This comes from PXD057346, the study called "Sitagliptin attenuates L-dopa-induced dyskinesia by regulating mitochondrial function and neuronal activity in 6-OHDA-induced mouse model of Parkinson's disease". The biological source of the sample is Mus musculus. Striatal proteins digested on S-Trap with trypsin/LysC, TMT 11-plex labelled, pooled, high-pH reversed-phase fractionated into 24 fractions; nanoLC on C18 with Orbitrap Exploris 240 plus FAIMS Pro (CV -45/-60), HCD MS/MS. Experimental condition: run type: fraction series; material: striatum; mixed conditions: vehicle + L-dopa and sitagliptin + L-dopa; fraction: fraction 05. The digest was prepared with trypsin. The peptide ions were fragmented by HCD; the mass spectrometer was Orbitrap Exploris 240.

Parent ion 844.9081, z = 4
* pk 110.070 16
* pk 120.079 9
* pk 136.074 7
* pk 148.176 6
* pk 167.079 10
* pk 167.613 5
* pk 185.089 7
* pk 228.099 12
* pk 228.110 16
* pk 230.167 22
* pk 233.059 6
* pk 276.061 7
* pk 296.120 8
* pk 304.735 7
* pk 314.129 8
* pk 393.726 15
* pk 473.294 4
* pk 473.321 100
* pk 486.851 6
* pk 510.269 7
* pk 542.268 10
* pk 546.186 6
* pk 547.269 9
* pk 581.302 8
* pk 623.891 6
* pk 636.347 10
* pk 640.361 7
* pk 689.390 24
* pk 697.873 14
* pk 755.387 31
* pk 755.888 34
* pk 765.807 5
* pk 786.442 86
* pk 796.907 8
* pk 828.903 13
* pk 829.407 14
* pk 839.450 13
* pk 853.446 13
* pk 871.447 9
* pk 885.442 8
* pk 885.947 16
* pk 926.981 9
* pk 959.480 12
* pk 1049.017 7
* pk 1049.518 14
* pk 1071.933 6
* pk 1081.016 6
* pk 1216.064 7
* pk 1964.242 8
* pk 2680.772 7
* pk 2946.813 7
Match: YK(tmt)DSAQK(tmt)DDM(ox)IFEDC(cam)GNVPSEPK(tmt)
Posterior probability: 90%
Chemical formula: C137[13C]12H233N32[15N]3O49S2 | Monoisotopic mass: 3375.6571 Da | Matched intensity: 65% | Bond coverage: 10 of 22 | Source protein: Sodium/potassium-transporting ATPase subunit beta-1 (Atp1b1, P14094) | Protein positions: 112-134 | Species: Mus musculus | Order not fixed by the main ion series: Y1-D3, S4-K7, F12-D14, C15-V18, S20-E21, P22-K23
Assigned peaks: 473.321 (y2+), 689.390 (y4+), 786.442 (y5+), 393.726 (y5++), 636.347 (b3+), 640.361 (b7++), 697.873 (b8++), 755.387 (b9++), 828.903 (b10++), 885.442 (b11++), 1081.016 (b14++), 167.079 (internal PS-H2O), 185.089 (internal PS), 276.061 (internal DC(cam)), 296.120 (internal PSE-H2O), 314.129 (internal PSE), 120.079 (Imm-F), 136.074 (Imm-Y), 230.167 (intact tag), 755.888 (b9++ isotope), 829.407 (b10++ isotope), 885.947 (b11++ isotope)